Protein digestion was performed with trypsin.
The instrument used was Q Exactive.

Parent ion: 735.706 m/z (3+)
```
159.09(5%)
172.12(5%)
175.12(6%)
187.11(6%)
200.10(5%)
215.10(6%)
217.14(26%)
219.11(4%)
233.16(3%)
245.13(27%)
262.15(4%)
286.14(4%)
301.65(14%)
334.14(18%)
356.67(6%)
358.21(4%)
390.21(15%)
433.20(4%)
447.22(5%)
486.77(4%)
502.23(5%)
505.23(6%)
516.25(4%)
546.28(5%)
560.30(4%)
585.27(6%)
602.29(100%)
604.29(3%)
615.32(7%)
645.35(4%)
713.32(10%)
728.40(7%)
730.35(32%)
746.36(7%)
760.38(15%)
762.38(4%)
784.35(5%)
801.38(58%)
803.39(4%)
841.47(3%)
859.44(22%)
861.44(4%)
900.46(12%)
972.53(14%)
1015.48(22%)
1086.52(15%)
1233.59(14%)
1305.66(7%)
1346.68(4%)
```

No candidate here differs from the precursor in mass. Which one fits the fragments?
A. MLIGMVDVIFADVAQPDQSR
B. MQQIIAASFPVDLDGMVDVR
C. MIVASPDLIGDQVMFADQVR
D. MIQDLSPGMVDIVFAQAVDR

The answer is A.

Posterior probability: 99%
Interpreted peaks:
602.29	y5
801.38	y7
730.35	y6
245.13	b2
217.14	a2
859.44	b8
1015.48	y9
334.14	internal-FAD
390.21	y3
760.38	b7
1086.52	y10
301.65	y5++
972.53	b9
1233.59	y11
900.46	y8
713.32	y6-NH3
1305.66	b12
175.12	y1
187.11	internal-VD-CO
215.10	internal-VD
356.67	y6-H2O++
505.23	y4
585.27	y5-NH3
200.10	internal-AQ
447.22	internal-IFAD
546.28	b5
219.11	internal-FA
262.15	y2
286.14	internal-ADV
358.21	b3
645.35	b6
1346.68	y12